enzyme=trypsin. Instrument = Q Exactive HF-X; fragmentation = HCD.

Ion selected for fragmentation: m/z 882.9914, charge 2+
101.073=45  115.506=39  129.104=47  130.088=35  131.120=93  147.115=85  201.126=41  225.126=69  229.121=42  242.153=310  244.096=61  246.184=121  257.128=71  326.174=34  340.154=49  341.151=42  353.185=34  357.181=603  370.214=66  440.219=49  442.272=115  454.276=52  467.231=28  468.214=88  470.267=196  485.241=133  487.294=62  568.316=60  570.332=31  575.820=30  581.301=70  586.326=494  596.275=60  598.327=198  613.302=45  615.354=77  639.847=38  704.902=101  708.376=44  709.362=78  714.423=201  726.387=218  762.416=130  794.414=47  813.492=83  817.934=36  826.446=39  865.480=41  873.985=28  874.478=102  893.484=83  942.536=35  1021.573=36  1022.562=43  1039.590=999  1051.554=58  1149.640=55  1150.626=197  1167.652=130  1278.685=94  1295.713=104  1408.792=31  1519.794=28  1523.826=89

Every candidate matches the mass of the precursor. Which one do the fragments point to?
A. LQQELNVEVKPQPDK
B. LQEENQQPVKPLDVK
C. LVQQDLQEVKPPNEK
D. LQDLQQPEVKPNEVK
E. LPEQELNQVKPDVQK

Choose D, LQDLQQPEVKPNEVK.

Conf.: very high, 99%
Marked peaks: y(9) (1039.59), b(3) (357.18), y(5) (586.33), b(2) (242.15), b(6) (726.39), y(6) (714.42), b(5) (598.33), y(10)-NH3 (1150.63), b(4) (470.27), int. QDLQ (485.24), y(13)^2 (762.42), y(10) (1167.65), y(2) (246.18), a(4) (442.27), y(11) (1295.71), precursor-NH3^2 (874.48), y(12)^2 (704.90), y(11)-NH3 (1278.69), y(13) (1523.83), y(1) (147.12), y(7) (813.49), b(6)-NH3 (709.36), int. QQ (257.13), b(5)-NH3 (581.30), b(2)-NH3 (225.13), int. LQQ (370.21), int. QD (244.10), y(5)-H2O (568.32), b(9) (1051.55), y(10)-H2O (1149.64), b(3)-NH3 (340.15), int. PNEV (440.22), y(1)-H2O (129.10), Imm-Q (101.07), b(6)-H2O (708.38), y(9)-NH3 (1022.56), int. DL (229.12), int. PNE (341.15), int. DL-CO (201.13), y(14)^2 (826.45), y(11)-NH3^2 (639.85), y(14)-NH3^2 (817.93), y(9)-H2O (1021.57), y(8) (942.54), y(1)-NH3 (130.09), int. PEV (326.17), a(5) (570.33), y(12) (1408.79), y(10)-NH3^2 (575.82), b(13) (1519.79), precursor-H2O^2 (873.99)